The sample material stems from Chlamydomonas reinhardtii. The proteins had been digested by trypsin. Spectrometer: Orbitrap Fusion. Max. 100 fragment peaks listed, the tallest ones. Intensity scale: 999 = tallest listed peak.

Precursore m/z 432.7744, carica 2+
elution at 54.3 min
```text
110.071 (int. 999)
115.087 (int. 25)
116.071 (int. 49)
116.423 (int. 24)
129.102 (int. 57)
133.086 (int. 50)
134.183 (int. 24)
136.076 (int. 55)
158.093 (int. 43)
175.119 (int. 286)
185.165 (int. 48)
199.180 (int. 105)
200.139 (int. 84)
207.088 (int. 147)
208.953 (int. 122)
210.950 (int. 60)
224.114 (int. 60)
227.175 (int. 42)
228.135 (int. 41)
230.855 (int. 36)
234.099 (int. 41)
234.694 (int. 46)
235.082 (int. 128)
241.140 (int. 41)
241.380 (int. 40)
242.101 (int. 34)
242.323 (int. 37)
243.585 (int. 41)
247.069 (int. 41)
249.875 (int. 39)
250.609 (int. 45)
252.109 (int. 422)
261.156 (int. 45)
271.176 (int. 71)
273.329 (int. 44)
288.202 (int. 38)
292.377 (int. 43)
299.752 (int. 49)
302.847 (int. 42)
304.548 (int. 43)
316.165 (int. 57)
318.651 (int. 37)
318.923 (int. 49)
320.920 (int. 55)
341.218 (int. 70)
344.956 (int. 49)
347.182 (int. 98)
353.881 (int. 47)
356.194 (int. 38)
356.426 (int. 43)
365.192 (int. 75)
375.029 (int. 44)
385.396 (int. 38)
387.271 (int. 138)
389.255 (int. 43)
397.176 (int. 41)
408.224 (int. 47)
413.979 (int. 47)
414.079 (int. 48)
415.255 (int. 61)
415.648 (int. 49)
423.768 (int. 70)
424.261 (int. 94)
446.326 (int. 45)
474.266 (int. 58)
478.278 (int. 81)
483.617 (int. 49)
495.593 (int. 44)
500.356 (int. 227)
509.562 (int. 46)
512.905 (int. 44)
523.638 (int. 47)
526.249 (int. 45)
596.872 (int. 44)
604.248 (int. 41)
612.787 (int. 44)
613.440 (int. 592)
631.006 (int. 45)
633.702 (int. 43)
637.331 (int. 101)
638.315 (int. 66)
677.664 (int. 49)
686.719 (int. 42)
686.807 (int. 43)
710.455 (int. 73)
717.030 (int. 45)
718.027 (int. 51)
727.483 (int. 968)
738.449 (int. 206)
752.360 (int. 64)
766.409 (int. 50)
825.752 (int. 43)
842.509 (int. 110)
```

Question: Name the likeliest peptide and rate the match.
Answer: HNLIVLR (prob. 99%)

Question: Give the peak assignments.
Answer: 110.071 H immonium, 158.093 y1-NH3, 175.119 y1, 199.180 int. LI-CO, 200.139 int. NL-CO, 224.114 a2, 227.175 int. LI, 228.135 int. NL, 234.099 b2-H2O, 235.082 b2-NH3, 252.109 b2, 271.176 y2-NH3, 288.202 y2, 341.218 int. NLI, 347.182 b3-H2O, 365.192 b3, 387.271 y3, 423.768 prec-H2O++, 424.261 prec-NH3++, 478.278 b4, 500.356 y4, 613.440 y5, 710.455 y6-NH3, 727.483 y6

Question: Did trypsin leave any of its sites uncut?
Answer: Zero.